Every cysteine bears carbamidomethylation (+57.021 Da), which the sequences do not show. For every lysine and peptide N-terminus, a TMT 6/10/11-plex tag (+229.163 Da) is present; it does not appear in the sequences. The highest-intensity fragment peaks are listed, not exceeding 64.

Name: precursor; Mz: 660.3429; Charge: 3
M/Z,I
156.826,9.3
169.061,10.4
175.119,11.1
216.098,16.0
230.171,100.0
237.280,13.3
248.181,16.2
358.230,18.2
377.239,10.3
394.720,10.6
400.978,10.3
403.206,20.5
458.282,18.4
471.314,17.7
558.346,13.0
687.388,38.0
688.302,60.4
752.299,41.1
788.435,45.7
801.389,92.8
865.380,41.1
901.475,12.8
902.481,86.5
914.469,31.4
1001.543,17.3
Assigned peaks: {"intact tag": 230.171, "y7-CH4SO+": 801.389, "b6+": 902.481, "y6-CH4SO+": 688.302, "b5+": 788.435, "y6+": 752.299, "y7+": 865.380, "b4+": 687.388, "y8-CH4SO+": 914.469, "y3+": 403.206, "b1+": 358.230, "b2+": 471.314, "b7+": 1001.543, "int TN": 216.098, "b3+": 558.346, "y1+": 175.119}
Likeliest peptide: QISETNVILSM(+15.99)DNNR - 0.99
Chemical formula: C78[13C]4H140N23[15N]O30S; Calculated mass: 1977.9992 Da; Mass error: +3.8 ppm; Matched intensity: 85%; Bonds covered: 11 of 14; Source protein: Keratin, type II cytoskeletal 1 (KRT1, P04264); Protein positions: 329-343; Protein's organism: Homo sapiens

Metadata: Species of origin: Mus musculus. Islet lysates blocked with MMTS, palmitoylated proteins captured on thiopropyl-sepharose with hydroxylamine cleavage (acyl-RAC), trypsin digested, TMT10plex labelled, nano-LC-MS/MS on Q Exactive HF. The sample: material: pancreatic islets; extract: acyl-RAC palmitoylated protein enrichment. Proteolysis: trypsin. The mass spectrometer used for acquisition was Q Exactive HF.